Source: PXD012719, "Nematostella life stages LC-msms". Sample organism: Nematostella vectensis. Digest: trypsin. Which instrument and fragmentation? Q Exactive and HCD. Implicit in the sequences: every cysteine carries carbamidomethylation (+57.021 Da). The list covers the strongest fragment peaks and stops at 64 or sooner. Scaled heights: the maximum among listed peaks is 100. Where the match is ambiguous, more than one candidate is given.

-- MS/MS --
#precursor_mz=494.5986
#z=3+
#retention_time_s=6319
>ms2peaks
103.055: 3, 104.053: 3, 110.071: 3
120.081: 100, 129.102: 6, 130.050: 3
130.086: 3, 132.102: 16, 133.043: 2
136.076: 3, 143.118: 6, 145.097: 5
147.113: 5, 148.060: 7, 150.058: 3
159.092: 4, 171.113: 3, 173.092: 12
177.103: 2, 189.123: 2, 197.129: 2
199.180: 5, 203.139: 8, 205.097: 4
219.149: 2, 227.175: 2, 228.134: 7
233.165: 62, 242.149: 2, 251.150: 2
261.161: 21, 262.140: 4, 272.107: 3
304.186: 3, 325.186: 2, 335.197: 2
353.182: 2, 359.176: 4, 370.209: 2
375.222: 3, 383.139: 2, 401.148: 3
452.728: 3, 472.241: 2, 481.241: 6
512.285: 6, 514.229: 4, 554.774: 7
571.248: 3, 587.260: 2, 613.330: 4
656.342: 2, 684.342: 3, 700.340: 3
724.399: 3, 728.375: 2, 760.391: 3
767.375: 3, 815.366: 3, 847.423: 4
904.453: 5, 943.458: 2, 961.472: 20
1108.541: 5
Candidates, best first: {"FLLFGGSFTHLDK": "99%"}
Modified residues: none
Theoretical neutral mass: 1480.7715 Da
Mass error: +1.7 ppm
Matched intensity: 66%
Protein: Tripeptidyl-peptidase 1 (NEMVEDRAFT_v1g242624, A7S3J9)
Location: 266-278
Protein's organism: Nematostella vectensis
Observed mass: 1480.774 Da
Termini: one end was not made by the enzyme
Stretches of unproven order: F1-L2
Interpreted peaks: 147.11 = y1; 262.14 = y2; 375.22 = y3; 512.29 = y4; 613.33 = y5; 760.39 = y6; 847.42 = y7; 904.45 = y8; 452.73 = y8++; 961.47 = y9; 481.24 = y9++; 1108.54 = y10; 554.77 = y10++; 261.16 = b2; 129.10 = y1-H2O; 130.09 = y1-NH3; 943.46 = y9-H2O; 472.24 = y9-H2O++; 233.17 = a2; 177.10 = int(FG-CO); 199.18 = int(LL-CO); 205.10 = int(FG); 227.18 = int(LL); 251.15 = int(HL); 110.07 = imm. H; 120.08 = imm. F